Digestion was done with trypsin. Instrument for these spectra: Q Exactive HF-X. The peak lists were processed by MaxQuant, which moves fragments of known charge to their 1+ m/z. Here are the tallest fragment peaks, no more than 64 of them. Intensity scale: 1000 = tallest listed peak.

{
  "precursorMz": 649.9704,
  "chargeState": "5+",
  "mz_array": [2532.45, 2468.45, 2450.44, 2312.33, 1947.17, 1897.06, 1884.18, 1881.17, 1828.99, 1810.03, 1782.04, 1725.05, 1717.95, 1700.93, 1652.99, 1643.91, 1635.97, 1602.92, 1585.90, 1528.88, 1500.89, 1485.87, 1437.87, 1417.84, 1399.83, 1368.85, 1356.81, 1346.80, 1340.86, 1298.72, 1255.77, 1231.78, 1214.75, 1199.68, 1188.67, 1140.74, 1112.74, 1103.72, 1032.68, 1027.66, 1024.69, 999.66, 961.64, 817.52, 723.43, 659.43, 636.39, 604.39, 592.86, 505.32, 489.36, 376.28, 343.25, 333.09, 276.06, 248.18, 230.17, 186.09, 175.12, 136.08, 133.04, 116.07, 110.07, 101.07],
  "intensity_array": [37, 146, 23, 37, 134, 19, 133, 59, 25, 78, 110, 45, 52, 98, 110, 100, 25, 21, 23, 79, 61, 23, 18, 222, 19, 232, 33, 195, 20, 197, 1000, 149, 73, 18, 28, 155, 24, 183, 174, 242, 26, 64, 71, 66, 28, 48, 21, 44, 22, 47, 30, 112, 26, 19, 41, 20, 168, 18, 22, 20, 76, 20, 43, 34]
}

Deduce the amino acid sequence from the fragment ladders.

The precursor ion (m/z 649.9704, charge 5+) has a neutral mass of 3244.816 Da.

The y ions, taken from the C-terminus, build up from water plus a proton (19.018):
y1 376.28: +357.26 = K(+229.16)
y2 505.32: +129.04 = E
y3 604.39: +99.07 = V
y4 961.64: +357.25 = K(+229.16)
y5 1032.68: +71.04 = A
y6 1103.72: +71.04 = A
y7 1231.78: +128.06 = Q
y8 1346.80: +115.02 = D
y9 1417.84: +71.04 = A
y11 1602.92: +185.08 = a gap that may be A + N, or G + Q (this step gives no order)
y12 1717.95: +115.03 = D
Remaining mass between the last y ion and MH+: 1527.87 = a stretch that the mass alone does not identify

Starting from a proton (1.007), the b series reads from the N-terminus:
b? 817.52: +816.51 = a stretch that the mass alone does not identify
b? 1027.66: +210.14 = a gap that may be L/I + P (this step gives no order)
b? 1140.74: +113.08 = L/I
b? 1255.77: +115.03 = D
b? 1368.85: +113.08 = L/I
b? 1528.88: +160.03 = C(+57.02)
b? 1643.91: +115.03 = D
b? 1700.93: +57.02 = G
b? 1828.99: +128.06 = Q

Partial sequence: (816.51 Da)(210.14 Da)LDLC[Carbamidomethyl]DGQADQAAK[TMT6plex]VEK[TMT6plex]. Any L could be I.

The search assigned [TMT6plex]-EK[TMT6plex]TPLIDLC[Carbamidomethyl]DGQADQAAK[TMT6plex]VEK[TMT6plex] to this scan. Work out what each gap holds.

[TMT6plex]-EK[TMT6plex]T accounts for the 816.51 gap (calc. 816.511).
PL accounts for the 210.14 gap (calc. 210.137).
Peptide mass: 3244.815 Da (calculated).

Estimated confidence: probable
Matched peaks: b7 at 1255.77; b5 at 1027.66; b8 at 1368.85; y9 at 1417.84; y8 at 1346.80; y6 at 1103.72; y5 at 1032.68; cleaved tag at 230.17; b6 at 1140.74; y7 at 1231.78; y1 at 376.28; b10 at 1643.91; b11 at 1700.93; b9 at 1528.88; imm. C(cam) at 133.04; y7-NH3 at 1214.75; y4 at 961.64; b3 at 817.52; a5 at 999.66; a9 at 1500.89; y12 at 1717.95; y2 at 505.32; y3 at 604.39; internal C[Carbamidomethyl]D at 276.06; imm. Q at 101.07; b12 at 1828.99; a6 at 1112.74; y11-NH3 at 1585.90; y11 at 1602.92; a8 at 1340.86; y9-H2O at 1399.83; internal C[Carbamidomethyl]DG at 333.09; internal GQ at 186.09